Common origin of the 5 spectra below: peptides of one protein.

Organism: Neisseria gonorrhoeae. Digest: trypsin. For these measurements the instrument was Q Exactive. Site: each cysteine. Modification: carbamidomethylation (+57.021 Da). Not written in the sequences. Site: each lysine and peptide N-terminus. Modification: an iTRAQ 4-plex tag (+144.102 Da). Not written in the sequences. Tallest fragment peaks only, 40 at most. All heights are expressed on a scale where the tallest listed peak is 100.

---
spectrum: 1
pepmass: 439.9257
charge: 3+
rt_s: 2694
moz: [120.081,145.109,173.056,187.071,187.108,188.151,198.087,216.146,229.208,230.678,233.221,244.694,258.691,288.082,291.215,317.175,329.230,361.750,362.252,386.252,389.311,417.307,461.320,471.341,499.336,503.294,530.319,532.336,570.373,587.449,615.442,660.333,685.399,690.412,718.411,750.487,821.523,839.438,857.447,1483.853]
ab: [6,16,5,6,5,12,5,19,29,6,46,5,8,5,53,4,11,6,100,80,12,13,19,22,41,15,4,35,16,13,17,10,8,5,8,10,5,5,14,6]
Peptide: ALGIADGDVAK - very high, 99%
Assignments:
- y2, 362.25
- b3, 386.25
- y1, 291.22
- b4, 499.34
- a4, 471.34
- b1, 216.15
- y3, 461.32
- b5, 570.37
- tag ion, 145.11
- b8, 857.45
- a1, 188.15
- b2, 329.23
- b6, 685.40
- int. AD, 187.07
- int. DG, 173.06
- int. DGD, 288.08
- b8-H2O, 839.44

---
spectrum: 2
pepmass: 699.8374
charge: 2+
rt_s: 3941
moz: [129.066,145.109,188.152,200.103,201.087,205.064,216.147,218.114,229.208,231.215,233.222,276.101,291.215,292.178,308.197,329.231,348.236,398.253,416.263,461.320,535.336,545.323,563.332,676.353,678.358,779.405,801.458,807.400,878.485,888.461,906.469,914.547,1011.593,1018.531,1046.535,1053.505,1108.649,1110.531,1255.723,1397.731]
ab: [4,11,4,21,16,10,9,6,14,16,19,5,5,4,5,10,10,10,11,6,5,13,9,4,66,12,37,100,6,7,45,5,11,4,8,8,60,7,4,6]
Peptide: ALSFDEVM[+15.9949]GAQA - very high, 99%
Assignments:
- b6, 807.40
- b5, 678.36
- b7, 906.47
- y2-H2O, 200.10
- y2-NH3, 201.09
- b4-H2O, 545.32
- a6, 779.41
- tag ion, 145.11
- b3, 416.26
- b3-H2O, 398.25
- int. M[+15.9949]G, 205.06
- b2, 329.23
- b1, 216.15
- b4, 563.33
- b8, 1053.51
- b9-CH4SO, 1046.54
- b7-H2O, 888.46
- b9, 1110.53
- y2, 218.11
- a4, 535.34
- int. M[+15.9949]GA, 276.10
- a1, 188.15
- int. GA, 129.07
Likely also present: FPPLPNELGK, 2+, precursor 700.41. Ions: y1 291.22, y2 348.24, y3 461.32, y6 801.46, y7 914.55, y8 1011.59, y9 1108.65

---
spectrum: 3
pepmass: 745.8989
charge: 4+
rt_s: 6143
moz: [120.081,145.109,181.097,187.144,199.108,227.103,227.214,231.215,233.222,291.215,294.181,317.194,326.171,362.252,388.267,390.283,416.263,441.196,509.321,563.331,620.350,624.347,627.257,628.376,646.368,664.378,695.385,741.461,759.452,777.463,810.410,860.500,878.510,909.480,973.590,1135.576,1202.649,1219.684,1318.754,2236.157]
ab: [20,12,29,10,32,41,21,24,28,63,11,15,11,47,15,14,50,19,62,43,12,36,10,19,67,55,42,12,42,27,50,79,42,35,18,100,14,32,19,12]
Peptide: TAVFTITLNNVSEPTLPEVDADFAK - very high, 99%
Assignments:
- y9, 1135.58
- b7-H2O, 860.50
- b5-H2O, 646.37
- y1, 291.22
- y3, 509.32
- b5, 664.38
- b3, 416.26
- y6, 810.41
- y2, 362.25
- b4, 563.33
- y5, 695.39
- b6-H2O, 759.45
- b7, 878.51
- int. EP, 227.10
- y4, 624.35
- y7, 909.48
- int. PT, 199.11
- b10, 1219.68
- int. PT-H2O, 181.10
- b6, 777.46
- immonium F, 120.08
- b11, 1318.75
- int. PEVD, 441.20
- b8-H2O, 973.59
- a3, 388.27
- b2, 317.19
- b10-NH3, 1202.65
- tag ion, 145.11
- int. PEV, 326.17

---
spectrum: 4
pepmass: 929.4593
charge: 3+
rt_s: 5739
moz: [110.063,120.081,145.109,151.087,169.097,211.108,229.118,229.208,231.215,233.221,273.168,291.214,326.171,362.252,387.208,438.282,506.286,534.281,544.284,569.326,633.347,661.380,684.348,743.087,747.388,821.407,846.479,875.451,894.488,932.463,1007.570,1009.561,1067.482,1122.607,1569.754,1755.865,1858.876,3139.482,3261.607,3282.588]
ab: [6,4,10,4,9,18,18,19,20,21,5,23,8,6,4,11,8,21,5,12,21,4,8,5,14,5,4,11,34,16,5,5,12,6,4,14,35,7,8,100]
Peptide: QNFVNQGM[+15.9949]TDAANLDLPLDMFK - very high, 99%
Assignments:
- y6, 894.49
- y1, 291.21
- b3, 534.28
- b4, 633.35
- b7, 932.46
- b5, 747.39
- y3, 569.33
- b6, 875.45
- y2, 438.28
- tag ion, 145.11
- int. DLP, 326.17
- y4, 684.35
- a3, 506.29
- y8, 1122.61
- y7, 1007.57
- b1, 273.17
- immonium F, 120.08
- b2, 387.21

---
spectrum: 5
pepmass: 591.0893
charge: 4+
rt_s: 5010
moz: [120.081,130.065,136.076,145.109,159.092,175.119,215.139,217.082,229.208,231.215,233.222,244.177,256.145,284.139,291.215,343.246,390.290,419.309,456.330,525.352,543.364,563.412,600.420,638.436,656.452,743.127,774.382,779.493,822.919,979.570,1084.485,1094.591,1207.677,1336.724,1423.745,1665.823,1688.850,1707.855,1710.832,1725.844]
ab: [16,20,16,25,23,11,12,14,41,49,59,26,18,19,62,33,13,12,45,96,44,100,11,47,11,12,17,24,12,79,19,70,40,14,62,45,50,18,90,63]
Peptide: VVLSLPWSEINAETDKK - very high, 99%
Assignments:
- y2, 563.41
- b4-H2O, 525.35
- y6, 979.57
- y1, 291.22
- y12-NH3, 1688.85
- b5-H2O, 638.44
- b3, 456.33
- b4, 543.36
- b2, 343.25
- b1, 244.18
- tag ion, 145.11
- y4, 779.49
- immonium W, 159.09
- int. PW, 284.14
- int. PW-CO, 256.15
- int. SE, 217.08
- b5, 656.45

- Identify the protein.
  Trigger factor (tig, Q5F915).

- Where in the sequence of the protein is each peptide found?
  VVLSLPWSEINAETDKK (15-31), TAVFTITLNNVSEPTLPEVDADFAK (231-255), ALGIADGDVAK (256-266), QNFVNQGMTDAANLDLPLDMFK (321-342), ALSFDEVMGAQA (425-436).

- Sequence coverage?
  They account for 87 of the protein's 436 residues (20%).